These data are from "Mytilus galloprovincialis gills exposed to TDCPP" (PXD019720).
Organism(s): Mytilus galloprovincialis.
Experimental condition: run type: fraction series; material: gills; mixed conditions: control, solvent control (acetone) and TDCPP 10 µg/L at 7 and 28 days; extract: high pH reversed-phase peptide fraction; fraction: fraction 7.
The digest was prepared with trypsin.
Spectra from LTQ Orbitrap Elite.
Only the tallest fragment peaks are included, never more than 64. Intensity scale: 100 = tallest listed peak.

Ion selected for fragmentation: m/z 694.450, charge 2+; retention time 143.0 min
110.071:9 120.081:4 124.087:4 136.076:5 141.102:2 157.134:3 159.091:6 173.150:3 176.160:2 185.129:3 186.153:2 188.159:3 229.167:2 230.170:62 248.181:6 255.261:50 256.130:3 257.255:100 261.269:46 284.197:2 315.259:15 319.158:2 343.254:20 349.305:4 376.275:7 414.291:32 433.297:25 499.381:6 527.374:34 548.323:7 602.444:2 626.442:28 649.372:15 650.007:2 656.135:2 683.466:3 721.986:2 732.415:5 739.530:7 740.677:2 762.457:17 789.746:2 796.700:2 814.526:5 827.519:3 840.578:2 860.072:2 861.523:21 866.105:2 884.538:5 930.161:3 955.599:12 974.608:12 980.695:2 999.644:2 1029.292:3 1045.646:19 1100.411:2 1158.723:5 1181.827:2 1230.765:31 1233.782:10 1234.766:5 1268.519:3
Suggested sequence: (+229.16)-IAIVITDGK(+229.16), 0.50; else (+229.16)-IAIVLTDGK(+229.16), 0.50
I/L variants: identical fragment masses.
Observed mass: 1386.885 Da
Assignments under the best match: intact tag at 230.170, b3 at 527.374, b2 at 414.291, b4 at 626.442, y2 at 433.297, y6 at 861.523, b1 at 343.254, y8 at 1045.646, y5 at 762.457, y4 at 649.372, a1 at 315.259, y7 at 974.608, b7 at 955.599, y1 at 376.275, y3 at 548.323, b5 at 739.530, a3 at 499.381, b6 at 840.578, AIV internal at 284.197